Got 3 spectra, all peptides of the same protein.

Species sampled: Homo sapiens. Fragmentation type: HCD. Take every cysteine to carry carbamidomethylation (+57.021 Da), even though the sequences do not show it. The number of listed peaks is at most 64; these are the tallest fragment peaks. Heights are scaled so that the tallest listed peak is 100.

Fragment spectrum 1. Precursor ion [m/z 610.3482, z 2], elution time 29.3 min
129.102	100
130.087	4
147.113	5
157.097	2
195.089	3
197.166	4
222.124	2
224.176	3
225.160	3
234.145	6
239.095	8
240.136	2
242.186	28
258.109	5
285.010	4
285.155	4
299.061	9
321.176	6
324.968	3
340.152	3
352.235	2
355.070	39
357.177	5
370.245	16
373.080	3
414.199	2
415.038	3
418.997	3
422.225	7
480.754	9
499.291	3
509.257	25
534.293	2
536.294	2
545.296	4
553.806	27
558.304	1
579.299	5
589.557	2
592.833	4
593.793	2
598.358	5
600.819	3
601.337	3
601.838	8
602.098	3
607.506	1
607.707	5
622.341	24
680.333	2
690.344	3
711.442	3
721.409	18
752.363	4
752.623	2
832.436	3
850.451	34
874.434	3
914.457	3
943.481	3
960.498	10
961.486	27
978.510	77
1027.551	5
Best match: LKQEVISTSSK [99%]
Ion assignments: 129.102 y1-H2O, 130.087 y1-NH3, 147.113 y1, 224.176 b2-H2O, 225.160 b2-NH3, 234.145 y2, 242.186 b2, 258.109 int QE, 321.176 y3, 352.235 b3-H2O, 357.177 int QEV, 370.245 b3, 422.225 y4, 480.754 y9-H2O^2, 499.291 b4, 509.257 y5, 545.296 y10-NH3^2, 553.806 y10^2, 598.358 b5, 601.337 prec-H2O^2, 601.838 prec-NH3^2, 622.341 y6, 711.442 b6, 721.409 y7, 832.436 y8-H2O, 850.451 y8, 960.498 y9-H2O, 961.486 y9-NH3, 978.510 y9

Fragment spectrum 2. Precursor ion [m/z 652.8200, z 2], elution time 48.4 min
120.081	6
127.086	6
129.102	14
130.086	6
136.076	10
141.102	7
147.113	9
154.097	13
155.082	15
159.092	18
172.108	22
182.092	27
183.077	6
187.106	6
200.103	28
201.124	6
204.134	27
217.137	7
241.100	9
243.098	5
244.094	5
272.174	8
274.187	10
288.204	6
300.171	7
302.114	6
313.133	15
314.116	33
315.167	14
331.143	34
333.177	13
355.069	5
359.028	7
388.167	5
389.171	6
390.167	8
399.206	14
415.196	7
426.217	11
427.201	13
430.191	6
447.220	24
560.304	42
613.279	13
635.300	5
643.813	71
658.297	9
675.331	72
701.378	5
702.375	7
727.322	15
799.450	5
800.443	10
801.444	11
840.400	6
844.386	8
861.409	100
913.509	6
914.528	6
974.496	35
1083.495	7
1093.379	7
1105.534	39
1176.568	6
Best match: QAMLWDLNEGK [99%]
Ion assignments: 129.102 y1-H2O, 130.086 y1-NH3, 147.113 y1, 159.092 imm. W, 172.108 a2, 182.092 b2-H2O, 183.077 b2-NH3, 187.106 y2-NH3, 200.103 b2, 204.134 y2, 244.094 int NE, 272.174 int LW-CO, 300.171 int LW, 302.114 int WD, 313.133 b3-H2O, 314.116 b3-NH3, 315.167 y3-H2O, 331.143 b3, 333.177 y3, 415.196 int LWD, 426.217 b4-H2O, 427.201 b4-NH3, 430.191 y4-NH3, 447.220 y4, 560.304 y5, 613.279 b5-NH3, 643.813 prec-H2O^2, 675.331 y6, 727.322 b6-H2O, 840.400 b7-H2O, 844.386 y7-NH3, 861.409 y7, 974.496 y8, 1083.495 b9-H2O, 1105.534 y9, 1176.568 y10

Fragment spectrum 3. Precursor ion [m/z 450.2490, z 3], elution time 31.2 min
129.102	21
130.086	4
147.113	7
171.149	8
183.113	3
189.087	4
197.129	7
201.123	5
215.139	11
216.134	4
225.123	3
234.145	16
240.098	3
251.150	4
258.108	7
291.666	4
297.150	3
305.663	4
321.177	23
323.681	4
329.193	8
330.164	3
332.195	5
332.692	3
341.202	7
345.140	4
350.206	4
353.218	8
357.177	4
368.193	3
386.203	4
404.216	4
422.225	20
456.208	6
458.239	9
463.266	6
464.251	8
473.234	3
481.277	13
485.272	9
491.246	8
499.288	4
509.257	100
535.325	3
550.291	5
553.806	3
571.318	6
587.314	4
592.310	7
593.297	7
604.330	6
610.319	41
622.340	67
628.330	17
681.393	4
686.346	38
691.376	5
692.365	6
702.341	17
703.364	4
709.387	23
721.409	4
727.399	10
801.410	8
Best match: ELKQEVISTSSK [99%]
Ion assignments: 129.102 y1-H2O, 130.086 y1-NH3, 147.113 y1, 183.113 int IS-H2O, 189.087 int ST, 201.123 int IS, 215.139 a2, 216.134 y2-H2O, 225.123 b2-H2O, 234.145 y2, 240.098 int QE-H2O, 258.108 int QE, 305.663 b5-H2O^2, 321.177 y3, 353.218 b3-H2O, 357.177 int QEV, 368.193 int KQE-H2O, 386.203 int KQE, 404.216 y4-H2O, 422.225 y4, 481.277 b4-H2O, 485.272 int KQEV, 491.246 y5-H2O, 499.288 b4, 509.257 y5, 553.806 y10^2, 593.297 b11-NH3^2, 604.330 y6-H2O, 610.319 b5-H2O, 622.340 y6, 628.330 b5, 709.387 b6-H2O, 721.409 y7, 727.399 b6

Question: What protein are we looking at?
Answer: Small ribosomal subunit protein RACK1 (RACK1, P63244).

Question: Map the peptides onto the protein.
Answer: QAMLWDLNEGK (215-225), ELKQEVISTSSK (269-280), LKQEVISTSSK (270-280).

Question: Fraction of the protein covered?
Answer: Of 317 residues, they cover 23 (7%).